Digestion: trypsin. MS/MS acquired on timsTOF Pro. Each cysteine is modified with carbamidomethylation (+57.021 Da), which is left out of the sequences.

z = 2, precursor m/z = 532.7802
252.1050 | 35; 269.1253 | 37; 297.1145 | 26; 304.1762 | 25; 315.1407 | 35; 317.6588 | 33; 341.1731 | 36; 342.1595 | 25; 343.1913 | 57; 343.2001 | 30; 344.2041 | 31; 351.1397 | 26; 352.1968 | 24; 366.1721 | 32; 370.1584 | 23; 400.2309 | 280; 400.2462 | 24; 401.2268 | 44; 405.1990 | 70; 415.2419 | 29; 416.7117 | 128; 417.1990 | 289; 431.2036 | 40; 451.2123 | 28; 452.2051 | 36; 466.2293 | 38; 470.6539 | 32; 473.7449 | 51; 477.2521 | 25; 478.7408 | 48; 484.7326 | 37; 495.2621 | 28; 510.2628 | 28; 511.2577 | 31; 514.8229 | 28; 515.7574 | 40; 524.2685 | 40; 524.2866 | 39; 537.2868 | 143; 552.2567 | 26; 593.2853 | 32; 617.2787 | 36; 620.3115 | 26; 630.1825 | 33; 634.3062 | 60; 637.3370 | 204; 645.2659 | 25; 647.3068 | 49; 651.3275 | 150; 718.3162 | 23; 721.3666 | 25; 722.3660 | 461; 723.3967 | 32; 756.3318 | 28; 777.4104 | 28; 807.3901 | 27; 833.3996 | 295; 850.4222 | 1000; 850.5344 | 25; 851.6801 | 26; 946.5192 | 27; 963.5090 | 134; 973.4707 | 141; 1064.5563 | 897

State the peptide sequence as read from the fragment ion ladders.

The precursor ion (m/z 532.7802, charge 2+) has a neutral mass of 1063.546 Da.

Take water plus a proton (19.018) as the start and read the y series from the C-terminus:
y(n) 400.2309: +381.2131 = a stretch of undetermined residues
y(n) 537.2868: +137.0559 = H
y(n) 651.3275: +114.0407 = N
y(n) 722.3660: +71.0385 = A
y(n) 850.4222: +128.0562 = Q
y(n) 963.5090: +113.0868 = L/I
Mass difference, last y ion to MH+: 101.04 = T

That gives TLQANH(381.2131 Da); these steps do not settle the rest. Leu and Ile weigh the same, so both are written L.

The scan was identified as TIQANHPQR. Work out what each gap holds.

381.2131: PQR, 381.212 by calculation
The whole peptide comes to 1063.552 Da, against 1063.546 measured.

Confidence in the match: 0.99
Fragment assignments: 317.6588 is y5-NH3++; 343.2001 is b3; 400.2309 is y3; 417.1990 is y7-NH3++; 473.7449 is y8-NH3++; 510.2628 is b5-H2O; 524.2685 is prec-NH3++; 537.2868 is y4; 634.3062 is y5-NH3; 651.3275 is y5; 722.3660 is y6; 833.3996 is y7-NH3; 850.4222 is y7; 963.5090 is y8; 1064.5563 is prec